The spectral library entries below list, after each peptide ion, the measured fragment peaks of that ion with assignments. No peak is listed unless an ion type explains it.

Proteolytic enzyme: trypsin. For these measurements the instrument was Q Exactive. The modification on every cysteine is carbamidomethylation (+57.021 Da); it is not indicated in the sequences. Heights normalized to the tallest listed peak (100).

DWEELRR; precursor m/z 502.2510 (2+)
102.056[28] Imm-E
112.087[12] Imm-R-NH3
159.092[37] Imm-W
175.119[46] y1
274.118[56] a2
284.102[9] b2-H2O
302.113[11] b2
351.698[5] y5^2
403.165[13] a3
427.277[9] y3-NH3
436.223[8] y6-NH3^2
444.306[4] y3
493.739[6] parent-NH3^2
556.318[13] y4-NH3
573.345[26] y4
685.356[38] y5-NH3
702.388[11] y5
888.469[100] y6
1003.495[98] parent
Probability: 98%

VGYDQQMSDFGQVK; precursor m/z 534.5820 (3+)
104.054[55] Imm-M
120.081[100] Imm-F
129.103[37] a2
130.087[22] y1-NH3
136.076[86] Imm-Y
147.113[30] y1
157.098[11] b2
186.088[24] int(GQ)
193.098[28] int(GY-CO)
203.067[6] int(SD)
205.098[16] int(FG)
221.092[17] int(GY)
235.108[17] int(DF-CO)
244.093[22] int(DQ)
246.182[30] y2
257.124[6] int(QQ)
263.104[13] int(DF)
279.098[12] int(YD)
285.157[7] int(GQV)
320.125[6] int(DFG)
320.161[6] b3
333.157[28] int(FGQ)
336.120[19] int(GYD)
350.134[6] int(SDF)
357.213[8] y3-NH3
372.154[9] int(DQQ)
407.156[12] int(YDQ)
414.237[5] y4-NH3
431.262[38] y4
435.189[23] b4
448.183[8] int(DFGQ)
464.177[7] int(GYDQ)
545.237[16] b5-H2O
546.220[6] b5-NH3
563.249[16] b5
578.331[50] y5
674.282[6] b6-NH3
691.302[8] b6
693.360[27] y6
762.373[6] y7-H2O
780.392[48] y7
Probability: 99%